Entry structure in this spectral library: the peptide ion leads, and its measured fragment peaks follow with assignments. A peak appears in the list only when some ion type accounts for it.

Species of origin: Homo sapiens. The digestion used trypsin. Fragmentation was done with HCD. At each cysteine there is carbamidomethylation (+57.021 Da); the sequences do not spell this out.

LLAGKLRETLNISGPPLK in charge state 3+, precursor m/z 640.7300
{127.087, 2} = GP-CO internal;
{129.103, 25} = y1-H2O;
{130.087, 13} = y1-NH3;
{147.113, 15} = y1;
{155.082, 3} = GP internal;
{183.149, 5} = PL-CO internal;
{186.123, 2} = GK internal;
{199.181, 100} = a2;
{200.139, 8} = LN-CO internal;
{211.146, 2} = PL internal;
{227.176, 45} = b2;
{228.135, 7} = LN internal;
{252.134, 2} = GPP internal;
{260.197, 2} = y2;
{308.196, 4} = PPL internal;
{337.225, 3} = b4-H2O;
{357.249, 5} = y3;
{436.295, 4} = y4-H2O;
{454.303, 29} = y4;
{511.324, 24} = y5;
{598.356, 43} = y6;
{711.447, 7} = y7;
{825.485, 8} = y8;
{838.984, 2} = y16-NH3++;
{847.507, 18} = y16++
ID confidence: 0.90

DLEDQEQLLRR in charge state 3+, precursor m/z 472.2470
{101.071, 5} = imm. Q;
{102.055, 5} = imm. E;
{112.087, 4} = imm. R-NH3;
{175.119, 18} = y1;
{201.123, 100} = a2;
{229.118, 10} = b2;
{242.149, 3} = QL internal;
{244.093, 5} = DQ internal;
{314.193, 5} = y2-NH3;
{343.226, 9} = y5++;
{355.124, 5} = EDQ-H2O internal;
{373.134, 2} = EDQ internal;
{407.748, 6} = y6++;
{427.278, 7} = y3-NH3;
{462.772, 6} = y7-H2O++;
{463.264, 10} = y7-NH3++;
{520.778, 3} = y8-NH3++;
{529.290, 39} = y8++;
{540.361, 8} = y4-NH3;
{584.807, 24} = y9-H2O++;
{593.812, 86} = y9++;
{650.350, 2} = y10++;
{668.419, 7} = y5-NH3;
{797.461, 7} = y6-NH3
ID confidence: 0.99